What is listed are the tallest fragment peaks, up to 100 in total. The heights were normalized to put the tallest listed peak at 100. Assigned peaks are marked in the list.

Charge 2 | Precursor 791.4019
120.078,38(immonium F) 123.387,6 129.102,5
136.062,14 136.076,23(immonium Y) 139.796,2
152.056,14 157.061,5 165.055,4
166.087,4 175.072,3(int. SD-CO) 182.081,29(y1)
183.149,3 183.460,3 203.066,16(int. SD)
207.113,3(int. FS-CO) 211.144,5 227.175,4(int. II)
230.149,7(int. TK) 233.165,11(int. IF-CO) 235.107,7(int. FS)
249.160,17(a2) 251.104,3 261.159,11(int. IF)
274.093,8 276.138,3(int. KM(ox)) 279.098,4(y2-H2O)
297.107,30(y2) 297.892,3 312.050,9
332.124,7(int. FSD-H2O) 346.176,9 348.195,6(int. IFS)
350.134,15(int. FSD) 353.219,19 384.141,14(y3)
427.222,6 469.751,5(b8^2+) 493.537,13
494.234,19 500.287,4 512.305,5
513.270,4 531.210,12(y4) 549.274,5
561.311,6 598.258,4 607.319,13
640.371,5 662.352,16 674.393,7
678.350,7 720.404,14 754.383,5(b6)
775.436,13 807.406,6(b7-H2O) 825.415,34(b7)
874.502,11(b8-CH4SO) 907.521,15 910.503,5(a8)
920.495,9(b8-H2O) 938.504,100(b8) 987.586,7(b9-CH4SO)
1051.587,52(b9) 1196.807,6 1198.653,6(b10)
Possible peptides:
- YITKM(ox)TAIIFSDY	firm
Molecular formula: C74H112N14O22S; Precursor error: +6.1 ppm; Species: Homo sapiens; Neutral mass: 1580.789 Da; Order not fixed by the main ion series: Y1-T6

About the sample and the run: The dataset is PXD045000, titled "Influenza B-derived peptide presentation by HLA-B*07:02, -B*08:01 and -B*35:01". Biological source: Homo sapiens. Sample details: strain: C1R.B*35:01; material: B-lymphoblastoid cells; genotype: transfected with HLA-B*35:01; treatment: uninfected; extract: HLA class I peptides immunopurified with W6/32 antibody; fraction: pool 1. No protease step here; the peptides were measured undigested. The instrument used was Q Exactive.